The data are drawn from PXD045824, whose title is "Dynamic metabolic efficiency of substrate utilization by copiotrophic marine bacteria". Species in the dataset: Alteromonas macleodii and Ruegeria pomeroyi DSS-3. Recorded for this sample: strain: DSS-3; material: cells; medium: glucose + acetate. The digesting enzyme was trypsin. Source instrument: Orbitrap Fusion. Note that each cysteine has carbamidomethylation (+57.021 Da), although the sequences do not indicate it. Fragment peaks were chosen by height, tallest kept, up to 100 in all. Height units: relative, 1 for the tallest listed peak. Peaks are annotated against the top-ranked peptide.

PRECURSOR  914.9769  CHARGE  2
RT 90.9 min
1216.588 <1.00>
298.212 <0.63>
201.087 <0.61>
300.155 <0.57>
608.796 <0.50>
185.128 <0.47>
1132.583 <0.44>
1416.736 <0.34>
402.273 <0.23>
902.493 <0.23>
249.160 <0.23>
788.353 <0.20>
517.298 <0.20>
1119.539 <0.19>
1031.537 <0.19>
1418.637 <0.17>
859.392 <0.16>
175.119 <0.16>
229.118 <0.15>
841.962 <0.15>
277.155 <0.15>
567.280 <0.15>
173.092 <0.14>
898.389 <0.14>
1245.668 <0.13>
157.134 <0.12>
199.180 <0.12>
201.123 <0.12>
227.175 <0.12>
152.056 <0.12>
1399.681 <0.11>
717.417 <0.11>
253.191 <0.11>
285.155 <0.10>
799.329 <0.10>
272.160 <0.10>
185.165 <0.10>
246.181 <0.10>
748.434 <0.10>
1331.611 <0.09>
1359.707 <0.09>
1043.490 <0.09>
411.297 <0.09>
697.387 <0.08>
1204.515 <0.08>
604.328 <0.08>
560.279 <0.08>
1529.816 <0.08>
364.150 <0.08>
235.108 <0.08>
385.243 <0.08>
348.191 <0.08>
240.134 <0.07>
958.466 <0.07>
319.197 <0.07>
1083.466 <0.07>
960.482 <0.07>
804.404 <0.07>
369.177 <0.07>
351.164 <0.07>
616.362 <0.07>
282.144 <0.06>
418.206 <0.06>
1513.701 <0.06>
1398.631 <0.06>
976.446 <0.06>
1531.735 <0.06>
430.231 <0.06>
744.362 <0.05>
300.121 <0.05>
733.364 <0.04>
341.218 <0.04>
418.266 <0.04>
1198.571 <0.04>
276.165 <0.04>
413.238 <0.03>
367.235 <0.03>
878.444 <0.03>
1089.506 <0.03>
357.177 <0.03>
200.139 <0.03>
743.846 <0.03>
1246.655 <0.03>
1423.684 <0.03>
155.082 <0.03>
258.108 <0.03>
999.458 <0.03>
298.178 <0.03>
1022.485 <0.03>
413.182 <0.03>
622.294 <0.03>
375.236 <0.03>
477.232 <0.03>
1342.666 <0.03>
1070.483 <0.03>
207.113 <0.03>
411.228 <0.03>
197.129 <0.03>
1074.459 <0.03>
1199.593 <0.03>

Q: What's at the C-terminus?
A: Lysine, i.e. K.

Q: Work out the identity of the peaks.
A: 319.197 y3 +TAK | 418.266 y4 +V | 604.328 y6 +GE | 733.364 y7 +E | 804.404 y8 +A | 1022.485 y10 +SM | 1119.539 y11 +P | 560.279 y11^2 | 1216.588 y12 +P | 608.796 y12^2 | 1331.611 y13 +D | 1418.637 y14 +S | 1531.735 y15 +L | 185.128 b2 +AL | 298.212 b3 +I | 411.297 b4 +L | 200.139 y2-H2O | 201.123 y2-NH3 | 1198.571 y12-H2O | 1513.701 y15-H2O | 157.134 a2 | 258.108 internal AEG | 272.160 internal VTA | 282.144 internal PPS | 300.121 internal SDP | 413.182 internal PPSM

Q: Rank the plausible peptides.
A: ALILSDPPSMAEGEVTAK
Estimated confidence: very likely
Likely interfering peptide: AEVIGNLTEGQTVDGVVK (2+, m/z 914.99): 201.087 b2 | 246.181 y2 | 300.155 b3 | 402.273 y4 | 413.238 b4 | 517.298 y5 | 616.362 y6 | 697.387 b7 | 717.417 y7 | 902.493 y9 | 1031.537 y10 | 1132.583 y11 | 1245.668 y12 | 1359.707 y13 | 1416.736 y14 | 1529.816 y15